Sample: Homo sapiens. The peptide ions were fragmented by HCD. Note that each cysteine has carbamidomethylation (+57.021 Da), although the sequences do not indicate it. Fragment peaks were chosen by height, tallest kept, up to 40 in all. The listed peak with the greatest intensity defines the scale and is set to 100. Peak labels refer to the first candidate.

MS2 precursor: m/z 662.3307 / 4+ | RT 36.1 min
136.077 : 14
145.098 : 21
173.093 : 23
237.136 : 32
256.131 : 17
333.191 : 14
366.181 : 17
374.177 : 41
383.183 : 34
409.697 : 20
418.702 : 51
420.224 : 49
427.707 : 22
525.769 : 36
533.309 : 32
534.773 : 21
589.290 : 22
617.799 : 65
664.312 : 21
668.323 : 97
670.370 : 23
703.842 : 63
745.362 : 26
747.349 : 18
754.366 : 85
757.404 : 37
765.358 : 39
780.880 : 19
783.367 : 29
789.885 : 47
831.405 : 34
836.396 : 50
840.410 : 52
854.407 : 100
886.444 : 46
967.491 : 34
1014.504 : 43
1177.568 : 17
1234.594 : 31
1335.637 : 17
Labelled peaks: 333.191 [y3] | 420.224 [y4] | 533.309 [y5] | 670.370 [y6] | 757.404 [y7] | 886.444 [y8] | 1014.504 [y9] | 1177.568 [y10] | 589.290 [y10^2] | 1234.594 [y11] | 617.799 [y11^2] | 1335.637 [y12] | 668.323 [y12^2] | 703.842 [y13^2] | 754.366 [y14^2] | 789.885 [y15^2] | 840.410 [y16^2] | 237.136 [b2] | 366.181 [b3] | 783.367 [b8] | 854.407 [b9] | 427.707 [b9^2] | 967.491 [b10] | 534.773 [b11^2] | 745.362 [y14-H2O^2] | 780.880 [y15-H2O^2] | 831.405 [y16-H2O^2] | 664.312 [b7-H2O] | 765.358 [b8-H2O] | 383.183 [b8-H2O^2] | 836.396 [b9-H2O] | 418.702 [b9-H2O^2] | 525.769 [b11-H2O^2] | 145.098 [TA-CO internal] | 173.093 [TA internal] | 136.077 [immonium Y]
First choice: VHEASGTTAITATATGYQESHLSSAR 99%
PTMs: none | Formula: C110H176N34O42 | Calculated monoisotopic mass: 2645.2681 Da | Precursor error: +9.6 ppm | Explained intensity: 93% | Cleavages seen: 18 of 25 | Protein: Nuclear pore membrane glycoprotein 210 (NUP210, Q8TEM1)